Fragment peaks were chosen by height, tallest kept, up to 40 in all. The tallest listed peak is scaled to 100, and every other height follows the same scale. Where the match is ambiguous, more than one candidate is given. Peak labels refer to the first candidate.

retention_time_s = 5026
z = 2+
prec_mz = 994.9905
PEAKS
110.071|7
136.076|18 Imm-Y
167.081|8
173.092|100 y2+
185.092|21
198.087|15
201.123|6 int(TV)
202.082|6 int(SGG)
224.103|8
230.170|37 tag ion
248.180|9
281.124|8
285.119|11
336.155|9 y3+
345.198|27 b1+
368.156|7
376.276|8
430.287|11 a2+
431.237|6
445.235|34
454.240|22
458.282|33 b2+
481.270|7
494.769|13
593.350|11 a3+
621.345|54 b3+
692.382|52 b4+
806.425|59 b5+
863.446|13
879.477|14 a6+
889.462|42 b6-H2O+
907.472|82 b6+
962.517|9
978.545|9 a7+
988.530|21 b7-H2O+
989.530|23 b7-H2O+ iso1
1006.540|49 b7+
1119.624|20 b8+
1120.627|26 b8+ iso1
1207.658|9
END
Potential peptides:
1) [+229.1629]-DLYANTVLSGGTTMYPG (confidence 0.99)
Modifications: a TMT 6/10/11-plex tag on the N-terminus
Elemental formula: C85[13C]4H138N19[15N]O29S
Theoretical neutral mass: 1987.9764 Da
Explained intensity: 77%
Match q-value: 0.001
Observed mass: 1987.966 Da
Cleavage: one end was not made by the enzyme

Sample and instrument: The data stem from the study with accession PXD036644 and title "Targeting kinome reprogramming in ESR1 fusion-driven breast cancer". Organisms in this study: Homo sapiens and Mus musculus. Sample conditions: material: patient-derived xenograft tumor; clinical group: ER-positive breast cancer; fraction: 05. Digestion enzyme: trypsin. Peptides were fragmented with HCD and the spectra were recorded on LTQ Orbitrap.